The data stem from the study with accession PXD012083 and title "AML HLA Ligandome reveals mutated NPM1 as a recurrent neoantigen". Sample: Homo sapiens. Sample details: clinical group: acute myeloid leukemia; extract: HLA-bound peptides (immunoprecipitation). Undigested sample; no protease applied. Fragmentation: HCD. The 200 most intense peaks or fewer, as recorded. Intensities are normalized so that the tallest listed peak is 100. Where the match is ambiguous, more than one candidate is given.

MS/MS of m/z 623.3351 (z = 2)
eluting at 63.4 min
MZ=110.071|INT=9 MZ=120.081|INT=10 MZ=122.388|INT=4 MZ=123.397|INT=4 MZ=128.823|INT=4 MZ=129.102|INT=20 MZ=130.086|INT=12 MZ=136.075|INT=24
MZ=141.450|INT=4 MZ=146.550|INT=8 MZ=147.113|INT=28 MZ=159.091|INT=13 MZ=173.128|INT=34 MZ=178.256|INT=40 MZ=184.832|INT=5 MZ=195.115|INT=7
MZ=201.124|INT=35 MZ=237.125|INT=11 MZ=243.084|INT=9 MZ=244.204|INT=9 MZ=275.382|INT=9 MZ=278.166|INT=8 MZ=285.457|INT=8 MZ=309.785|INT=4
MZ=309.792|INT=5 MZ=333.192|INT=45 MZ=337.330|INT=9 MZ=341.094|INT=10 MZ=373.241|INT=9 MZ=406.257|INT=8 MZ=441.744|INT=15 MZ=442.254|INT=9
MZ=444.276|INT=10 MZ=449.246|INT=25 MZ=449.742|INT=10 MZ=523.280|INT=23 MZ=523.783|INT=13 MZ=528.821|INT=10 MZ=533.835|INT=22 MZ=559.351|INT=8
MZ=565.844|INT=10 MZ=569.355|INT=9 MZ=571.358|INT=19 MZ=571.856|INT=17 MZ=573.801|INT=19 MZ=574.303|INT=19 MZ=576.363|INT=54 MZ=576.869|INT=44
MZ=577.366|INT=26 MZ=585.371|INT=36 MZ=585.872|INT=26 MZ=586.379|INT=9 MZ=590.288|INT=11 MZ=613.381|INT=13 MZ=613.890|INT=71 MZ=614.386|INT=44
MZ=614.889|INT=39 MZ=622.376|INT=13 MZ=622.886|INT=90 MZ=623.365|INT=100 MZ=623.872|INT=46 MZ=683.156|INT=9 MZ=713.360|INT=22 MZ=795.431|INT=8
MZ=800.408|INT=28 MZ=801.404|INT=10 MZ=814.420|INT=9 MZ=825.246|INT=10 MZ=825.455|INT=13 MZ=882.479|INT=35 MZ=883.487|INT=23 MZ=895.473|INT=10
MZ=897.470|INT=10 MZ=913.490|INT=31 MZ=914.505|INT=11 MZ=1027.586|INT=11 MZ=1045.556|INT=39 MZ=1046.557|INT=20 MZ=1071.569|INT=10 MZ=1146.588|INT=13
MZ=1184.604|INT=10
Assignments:
147.113 → y1 +K
333.192 → y2 +W
559.351 → y4 +LI
825.455 → y6 +HE
882.479 → y7 +G
441.744 → y7²⁺
1045.556 → y8 +Y
523.280 → y8²⁺
1146.588 → y9 +T
573.801 → y9²⁺
201.124 → b2 +VT
800.408 → b7
913.490 → b8 +I
129.102 → y1-H2O
130.086 → y1-NH3
895.473 → b8-H2O
173.128 → a2
110.071 → immonium H
136.075 → immonium Y
159.091 → immonium W
523.783 → y8²⁺ iso1
574.303 → y9²⁺ iso1
883.487 → y7 iso1
1046.557 → y8 iso1
Interpretation: VTYGHELIWK
Chance of being right: 99%
Modifications: none; Theoretical neutral mass: 1244.6554 Da; Precursor mass error: +0.2 ppm; Backbone bonds with an ion: 8 of 9; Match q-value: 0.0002; Protein: Presenilin-associated rhomboid-like protein, mitochondrial (PARL, Q9H300); Protein positions: 346-355; Observed mass: 1244.656 Da; Order not fixed by the main ion series: H5-E6